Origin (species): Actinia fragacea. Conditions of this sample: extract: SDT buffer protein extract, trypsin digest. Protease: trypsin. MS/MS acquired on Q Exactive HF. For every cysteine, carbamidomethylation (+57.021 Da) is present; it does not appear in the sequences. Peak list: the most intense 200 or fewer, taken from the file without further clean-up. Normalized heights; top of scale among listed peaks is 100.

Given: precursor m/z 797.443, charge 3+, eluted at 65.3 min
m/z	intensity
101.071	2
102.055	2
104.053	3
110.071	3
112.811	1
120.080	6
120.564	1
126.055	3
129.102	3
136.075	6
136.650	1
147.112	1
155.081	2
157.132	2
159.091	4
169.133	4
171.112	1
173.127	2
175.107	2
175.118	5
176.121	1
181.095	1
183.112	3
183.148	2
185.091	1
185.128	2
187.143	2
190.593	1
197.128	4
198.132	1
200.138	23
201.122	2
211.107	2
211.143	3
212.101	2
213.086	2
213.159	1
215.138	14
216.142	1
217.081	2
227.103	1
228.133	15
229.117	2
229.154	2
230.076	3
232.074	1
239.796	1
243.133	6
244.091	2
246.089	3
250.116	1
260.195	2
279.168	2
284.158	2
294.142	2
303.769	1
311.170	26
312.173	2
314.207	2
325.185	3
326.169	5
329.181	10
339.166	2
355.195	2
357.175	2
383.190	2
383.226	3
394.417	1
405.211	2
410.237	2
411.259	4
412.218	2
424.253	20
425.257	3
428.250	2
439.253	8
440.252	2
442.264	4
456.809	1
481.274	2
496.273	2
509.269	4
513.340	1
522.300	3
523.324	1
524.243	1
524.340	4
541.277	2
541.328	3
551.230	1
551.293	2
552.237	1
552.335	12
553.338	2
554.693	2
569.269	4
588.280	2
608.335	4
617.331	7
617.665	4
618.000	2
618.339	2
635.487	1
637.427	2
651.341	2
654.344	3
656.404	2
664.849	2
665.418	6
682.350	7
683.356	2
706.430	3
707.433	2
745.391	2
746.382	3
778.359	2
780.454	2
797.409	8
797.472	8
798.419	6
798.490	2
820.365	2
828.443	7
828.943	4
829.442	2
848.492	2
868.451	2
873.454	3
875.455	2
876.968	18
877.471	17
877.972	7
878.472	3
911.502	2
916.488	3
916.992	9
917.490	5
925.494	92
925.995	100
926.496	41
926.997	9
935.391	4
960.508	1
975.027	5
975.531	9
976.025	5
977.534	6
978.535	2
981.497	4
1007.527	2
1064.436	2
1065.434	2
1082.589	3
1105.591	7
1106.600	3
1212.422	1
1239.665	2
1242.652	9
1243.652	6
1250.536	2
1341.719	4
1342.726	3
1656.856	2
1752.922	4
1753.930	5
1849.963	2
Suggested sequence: NLTIVPPGSGIVHQVNLEYLAR
Certainty: 99%
Modified residues: none
Molecular formula: C108H176N30O31
Intensity explained: 68%
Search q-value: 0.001
Neutral mass: 2389.307 Da
Peak identities: [(101.071, "imm Q"), (102.055, "imm E"), (110.071, "imm H"), (136.075, "imm Y"), (155.081, "int PG"), (157.132, "int LA-CO"), (169.133, "int VP-CO"), (171.112, "int GI"), (175.118, "y1"), (176.121, "y1 iso1"), (185.128, "int LA"), (187.143, "int LT-CO"), (197.128, "int VP"), (198.132, "int VP iso1"), (200.138, "a2"), (211.107, "b2-NH3"), (213.159, "int IV"), (215.138, "int LT"), (216.142, "int LT iso1"), (228.133, "b2"), (243.133, "int LE"), (311.170, "b3-H2O"), (312.173, "b3-H2O iso1"), (314.207, "int TIV"), (329.181, "b3"), (339.166, "int PPGS"), (357.175, "int NLE"), (411.259, "int TIVP"), (412.218, "int PGSGI"), (424.253, "b4-H2O"), (425.257, "b4-H2O iso1"), (442.264, "b4"), (509.269, "int PPGSGI"), (513.340, "a5"), (522.300, "y4"), (523.324, "b5-H2O"), (541.328, "b5"), (651.341, "y5"), (828.443, "y15++"), (828.943, "y15++ iso1"), (829.442, "y15++ iso2"), (868.451, "y16-NH3++"), (876.968, "y16++"), (877.471, "y16++ iso1"), (877.972, "y16++ iso2"), (878.472, "y16++ iso3"), (916.488, "y17-H2O++"), (925.494, "y17++"), (925.995, "y17++ iso1"), (926.496, "y17++ iso2"), (926.997, "y17++ iso3"), (960.508, "y8-NH3"), (975.027, "y18++"), (975.531, "y18++ iso1"), (976.025, "y18++ iso2"), (977.534, "y8"), (978.535, "y8 iso1"), (1007.527, "b19-H2O++"), (1105.591, "y9"), (1106.600, "y9 iso1"), (1242.652, "y10"), (1243.652, "y10 iso1"), (1341.719, "y11"), (1342.726, "y11 iso1"), (1752.922, "y16"), (1753.930, "y16 iso1"), (1849.963, "y17")]